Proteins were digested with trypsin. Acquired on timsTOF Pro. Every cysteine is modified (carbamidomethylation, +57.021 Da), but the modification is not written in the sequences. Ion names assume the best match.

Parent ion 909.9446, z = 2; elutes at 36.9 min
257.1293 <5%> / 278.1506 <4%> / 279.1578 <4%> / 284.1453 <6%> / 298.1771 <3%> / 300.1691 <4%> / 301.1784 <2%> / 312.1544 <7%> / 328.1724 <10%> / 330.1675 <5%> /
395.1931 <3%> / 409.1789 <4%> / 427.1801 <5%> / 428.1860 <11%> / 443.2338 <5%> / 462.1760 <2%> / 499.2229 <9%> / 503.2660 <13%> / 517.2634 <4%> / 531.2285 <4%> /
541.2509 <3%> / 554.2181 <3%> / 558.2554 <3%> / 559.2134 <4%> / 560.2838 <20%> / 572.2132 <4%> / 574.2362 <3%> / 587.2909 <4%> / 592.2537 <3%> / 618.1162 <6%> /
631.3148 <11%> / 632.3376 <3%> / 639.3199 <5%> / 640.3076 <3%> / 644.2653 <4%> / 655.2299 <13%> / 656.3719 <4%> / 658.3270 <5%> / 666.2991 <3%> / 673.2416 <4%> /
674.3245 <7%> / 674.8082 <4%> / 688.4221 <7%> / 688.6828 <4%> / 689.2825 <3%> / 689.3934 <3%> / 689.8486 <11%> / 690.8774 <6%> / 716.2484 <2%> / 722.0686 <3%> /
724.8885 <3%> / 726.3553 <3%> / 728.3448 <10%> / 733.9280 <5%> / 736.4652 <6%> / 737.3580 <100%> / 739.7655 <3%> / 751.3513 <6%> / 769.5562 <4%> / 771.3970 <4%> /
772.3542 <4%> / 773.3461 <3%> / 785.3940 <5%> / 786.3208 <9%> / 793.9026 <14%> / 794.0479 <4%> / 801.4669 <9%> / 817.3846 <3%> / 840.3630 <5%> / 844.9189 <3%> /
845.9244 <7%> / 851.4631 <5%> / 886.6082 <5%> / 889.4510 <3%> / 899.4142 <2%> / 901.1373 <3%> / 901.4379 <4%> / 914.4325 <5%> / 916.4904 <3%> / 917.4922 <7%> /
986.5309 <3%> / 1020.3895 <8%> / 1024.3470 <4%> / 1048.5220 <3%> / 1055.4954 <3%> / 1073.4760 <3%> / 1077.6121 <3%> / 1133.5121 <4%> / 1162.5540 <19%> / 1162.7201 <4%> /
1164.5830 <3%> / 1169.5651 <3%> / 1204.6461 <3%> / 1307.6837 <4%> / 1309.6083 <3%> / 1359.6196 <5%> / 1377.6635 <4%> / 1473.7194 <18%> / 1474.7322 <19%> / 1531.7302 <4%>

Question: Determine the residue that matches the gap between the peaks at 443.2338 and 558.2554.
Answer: The spacing of 115.0216 matches aspartate (D), whose residue mass is 115.0269.

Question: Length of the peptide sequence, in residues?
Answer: 16 residues long.

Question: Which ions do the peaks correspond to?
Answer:
y2: 278.1506
y4: 503.2660
y5: 560.2838
y7: 801.4669
y8: 916.4904
y10: 1162.5540
y11^2: 631.3148
y13: 1473.7194
y13^2: 737.3580
y14^2: 793.9026
b4: 443.2338
b5: 558.2554
b7: 772.3542
y12-NH3: 1359.6196
y13-H2O^2: 728.3448
y14-NH3^2: 785.3940
b3-H2O: 328.1724
b6-H2O: 639.3199
precursor-NH3^2: 901.4379
internal PDV: 312.1544
internal PDVD: 427.1801
y13 13C: 1474.7322

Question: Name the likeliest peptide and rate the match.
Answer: MTLPDVDMDLKGPQMK [high]